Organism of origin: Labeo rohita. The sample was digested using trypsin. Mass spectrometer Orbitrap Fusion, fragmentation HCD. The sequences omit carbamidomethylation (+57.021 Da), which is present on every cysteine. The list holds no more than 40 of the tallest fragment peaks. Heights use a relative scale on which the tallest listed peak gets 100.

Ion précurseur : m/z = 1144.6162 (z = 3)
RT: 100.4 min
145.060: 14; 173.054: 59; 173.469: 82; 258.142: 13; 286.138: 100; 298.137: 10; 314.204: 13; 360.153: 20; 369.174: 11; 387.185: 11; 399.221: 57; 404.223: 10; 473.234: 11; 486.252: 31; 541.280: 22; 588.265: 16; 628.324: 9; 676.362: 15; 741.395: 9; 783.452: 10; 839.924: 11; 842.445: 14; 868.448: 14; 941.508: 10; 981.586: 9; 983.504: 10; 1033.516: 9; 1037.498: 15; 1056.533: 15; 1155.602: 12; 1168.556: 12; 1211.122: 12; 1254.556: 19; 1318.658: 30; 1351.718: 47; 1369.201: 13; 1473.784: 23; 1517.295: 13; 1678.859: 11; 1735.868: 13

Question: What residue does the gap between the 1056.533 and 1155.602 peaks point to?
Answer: The difference is 99.069, which corresponds to valine (V), residue mass 99.068.

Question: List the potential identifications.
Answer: [+43.0058]-EIISPLTTLSGIVVTEGPTEPVVDVTTVHTQR
ID confidence: high, 90%
Close rivals: -

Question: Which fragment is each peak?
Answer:
y3+ +TQR 404.223
y4+ +H 541.280
y6+ +TV 741.395
y7+ +T 842.445
y8+ +V 941.508
y9+ +D 1056.533
y10+ +V 1155.602
y12+ +PV 1351.718
y12++ 676.362
y15+ +PTE 1678.859
y16+ +G 1735.868
y16++ 868.448
y23++ 1211.122
y28++ 1473.784
y29++ +S 1517.295
b1+ +[+43.0058]-E 173.054
b2+ +I 286.138
b3+ +I 399.221
b4+ +S 486.252
a1+ 145.060
a2+ 258.142
int(IIS) 314.204
int(VTEG) 387.185

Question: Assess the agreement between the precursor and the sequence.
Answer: Computed m/z 1144.6138, giving +2.1 ppm error.

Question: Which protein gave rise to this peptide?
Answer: Collagen alpha-3(VI) chain-like protein (ROHU_018803, A0A498NB91), residues 404 to 435.

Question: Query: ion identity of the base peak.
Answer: Ion b2+ is the peak at m/z 286.138: the first 2 residues (EI), charge 1+.